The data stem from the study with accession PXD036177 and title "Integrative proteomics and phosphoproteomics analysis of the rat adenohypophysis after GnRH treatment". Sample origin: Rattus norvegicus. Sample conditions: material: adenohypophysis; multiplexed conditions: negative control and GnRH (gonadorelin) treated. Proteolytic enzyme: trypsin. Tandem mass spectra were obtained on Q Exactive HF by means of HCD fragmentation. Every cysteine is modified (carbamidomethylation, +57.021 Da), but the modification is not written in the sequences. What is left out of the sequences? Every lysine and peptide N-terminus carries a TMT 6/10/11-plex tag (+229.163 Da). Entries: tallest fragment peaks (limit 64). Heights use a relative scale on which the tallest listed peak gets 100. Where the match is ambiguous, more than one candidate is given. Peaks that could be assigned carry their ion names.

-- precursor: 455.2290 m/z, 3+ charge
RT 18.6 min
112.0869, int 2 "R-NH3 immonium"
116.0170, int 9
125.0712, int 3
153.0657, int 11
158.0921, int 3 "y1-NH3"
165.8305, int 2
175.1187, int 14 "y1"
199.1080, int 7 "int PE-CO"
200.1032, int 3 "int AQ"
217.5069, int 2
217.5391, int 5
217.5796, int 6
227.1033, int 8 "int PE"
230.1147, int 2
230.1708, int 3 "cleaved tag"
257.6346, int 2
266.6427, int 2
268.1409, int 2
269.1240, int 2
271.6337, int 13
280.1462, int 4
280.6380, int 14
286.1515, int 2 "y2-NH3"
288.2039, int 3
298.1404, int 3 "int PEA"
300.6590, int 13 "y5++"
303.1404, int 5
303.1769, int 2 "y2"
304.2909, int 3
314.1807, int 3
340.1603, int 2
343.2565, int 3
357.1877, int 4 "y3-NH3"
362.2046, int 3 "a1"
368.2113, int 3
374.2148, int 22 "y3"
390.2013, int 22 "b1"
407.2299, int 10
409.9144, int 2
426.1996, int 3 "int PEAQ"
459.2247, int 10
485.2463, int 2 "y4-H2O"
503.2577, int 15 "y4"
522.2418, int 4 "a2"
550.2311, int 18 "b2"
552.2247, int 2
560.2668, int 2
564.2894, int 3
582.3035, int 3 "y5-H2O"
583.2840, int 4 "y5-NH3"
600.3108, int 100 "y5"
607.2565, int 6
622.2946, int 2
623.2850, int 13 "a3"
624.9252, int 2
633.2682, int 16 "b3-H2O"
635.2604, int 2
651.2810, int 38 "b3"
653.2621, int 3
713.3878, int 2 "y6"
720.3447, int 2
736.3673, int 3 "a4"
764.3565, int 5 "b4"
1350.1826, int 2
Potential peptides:
- CCTLPEAQR | 0.99
PTMs: only the fixed ones
Calculated monoisotopic mass: 1362.6587 Da
Matched intensity: 70%
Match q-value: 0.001
Protein: Albumin (Alb, P02770)
Residues: 461-469
Organism: Rattus norvegicus
Order taken from the database: none